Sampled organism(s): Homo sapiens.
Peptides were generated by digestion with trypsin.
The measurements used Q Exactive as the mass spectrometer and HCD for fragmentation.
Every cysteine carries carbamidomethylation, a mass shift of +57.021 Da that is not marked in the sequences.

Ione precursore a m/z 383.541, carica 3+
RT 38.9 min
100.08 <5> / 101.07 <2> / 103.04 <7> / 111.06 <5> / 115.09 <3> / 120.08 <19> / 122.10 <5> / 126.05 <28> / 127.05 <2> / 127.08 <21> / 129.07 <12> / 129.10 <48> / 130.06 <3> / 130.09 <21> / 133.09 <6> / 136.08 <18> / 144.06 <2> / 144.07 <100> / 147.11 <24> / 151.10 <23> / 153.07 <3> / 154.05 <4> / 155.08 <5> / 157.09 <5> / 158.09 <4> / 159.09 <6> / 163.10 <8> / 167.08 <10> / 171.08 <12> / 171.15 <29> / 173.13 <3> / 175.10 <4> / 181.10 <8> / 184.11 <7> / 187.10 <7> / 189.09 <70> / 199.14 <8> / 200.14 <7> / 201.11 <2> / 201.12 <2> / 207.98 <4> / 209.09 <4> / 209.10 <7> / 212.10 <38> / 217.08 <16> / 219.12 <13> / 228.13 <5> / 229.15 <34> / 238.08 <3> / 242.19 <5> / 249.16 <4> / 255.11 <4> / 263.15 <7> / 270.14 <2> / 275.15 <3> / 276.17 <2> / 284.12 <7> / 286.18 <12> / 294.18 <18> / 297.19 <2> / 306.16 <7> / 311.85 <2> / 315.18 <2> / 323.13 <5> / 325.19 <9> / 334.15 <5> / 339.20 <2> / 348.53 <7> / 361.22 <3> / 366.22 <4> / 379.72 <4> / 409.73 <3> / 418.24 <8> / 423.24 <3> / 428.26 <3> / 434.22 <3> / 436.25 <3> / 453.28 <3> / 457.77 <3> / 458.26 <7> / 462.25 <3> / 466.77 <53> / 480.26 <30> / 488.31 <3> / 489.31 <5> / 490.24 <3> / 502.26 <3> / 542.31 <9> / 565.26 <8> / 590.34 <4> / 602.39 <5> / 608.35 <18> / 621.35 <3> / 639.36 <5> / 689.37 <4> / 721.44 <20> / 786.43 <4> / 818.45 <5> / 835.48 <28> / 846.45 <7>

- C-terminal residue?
  K, that is, lysine.

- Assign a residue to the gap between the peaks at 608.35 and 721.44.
  The gap comes to 113.09. The residue that fits is leucine or isoleucine (L/I), residue mass 113.08.

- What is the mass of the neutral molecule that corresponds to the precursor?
  A neutral mass of 1147.601 Da follows from (m/z − 1.00728) × 3.

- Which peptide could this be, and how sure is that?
  DTPNIKWFK (99%)

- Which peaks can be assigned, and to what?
  120.08 immonium F
129.10 y1-H2O
130.09 y1-NH3
147.11 y1
159.09 immonium W
189.09 a2
217.08 b2
276.17 y2-H2O
294.18 y2
325.19 int(PNI)
361.22 y5^2
409.73 y6-NH3^2
418.24 y6^2
428.26 int(IKW)
453.28 int(PNIK)
458.26 y7-NH3^2
462.25 y3-H2O
466.77 y7^2
480.26 y3
542.31 int(NIKW)
590.34 y4-H2O
608.35 y4
639.36 int(PNIKW)
721.44 y5
786.43 int(PNIKWF)
818.45 y6-NH3
835.48 y6

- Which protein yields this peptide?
  Titin (TTN, Q8WZ42), residues 12259 to 12267.

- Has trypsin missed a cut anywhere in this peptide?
  n = 1; after K6.